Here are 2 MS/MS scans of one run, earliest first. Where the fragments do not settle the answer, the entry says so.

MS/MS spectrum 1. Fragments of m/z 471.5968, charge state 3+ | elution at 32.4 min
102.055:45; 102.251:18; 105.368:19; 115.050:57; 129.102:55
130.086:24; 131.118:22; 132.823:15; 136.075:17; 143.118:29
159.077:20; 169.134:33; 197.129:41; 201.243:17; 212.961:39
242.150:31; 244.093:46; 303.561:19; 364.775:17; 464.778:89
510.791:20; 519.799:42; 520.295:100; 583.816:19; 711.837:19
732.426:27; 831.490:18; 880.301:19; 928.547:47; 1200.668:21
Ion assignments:
- imm. E, 102.055
- b2, 115.050
- y1-H2O, 129.102
- y1-NH3, 130.086
- internal-PV-CO, 169.134
- internal-PV, 197.129
- internal-IQ, 242.150
- b3, 244.093
- y9^2+, 464.778
- y10-H2O^2+, 519.799
- y10-NH3^2+, 520.295
- y7, 732.426
- y8, 831.490
- y9, 928.547
Peptide matches:
- GGEIQPVSVKVGDK 90%
Modified residues: none; Mass error: +1.0 ppm; Protein: 10 kDa heat shock protein, mitochondrial (HSPE1, P61603); Position in protein: 57-70; Taxon: Bos taurus; Residues whose order the peaks leave open: I4-Q5, S8-K14

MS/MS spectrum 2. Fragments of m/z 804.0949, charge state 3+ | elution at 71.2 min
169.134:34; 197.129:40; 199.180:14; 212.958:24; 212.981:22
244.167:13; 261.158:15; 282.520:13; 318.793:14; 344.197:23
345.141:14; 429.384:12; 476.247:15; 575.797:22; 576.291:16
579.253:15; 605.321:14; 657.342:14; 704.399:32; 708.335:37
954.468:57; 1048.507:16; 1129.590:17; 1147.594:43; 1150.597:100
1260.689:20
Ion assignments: none made
Peptide matches: none found

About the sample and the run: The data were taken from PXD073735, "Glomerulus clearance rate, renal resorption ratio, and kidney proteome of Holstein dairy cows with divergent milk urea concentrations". Material from Bos taurus was analysed. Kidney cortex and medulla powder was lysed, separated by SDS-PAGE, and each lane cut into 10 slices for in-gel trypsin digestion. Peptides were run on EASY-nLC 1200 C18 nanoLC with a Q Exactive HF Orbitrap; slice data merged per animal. Conditions of this sample: strain: German Holstein; material: kidney cortex and medulla; medium: total mixed ration, 15% crude protein. The proteins were cleaved with trypsin. Spectra were acquired on Q Exactive HF.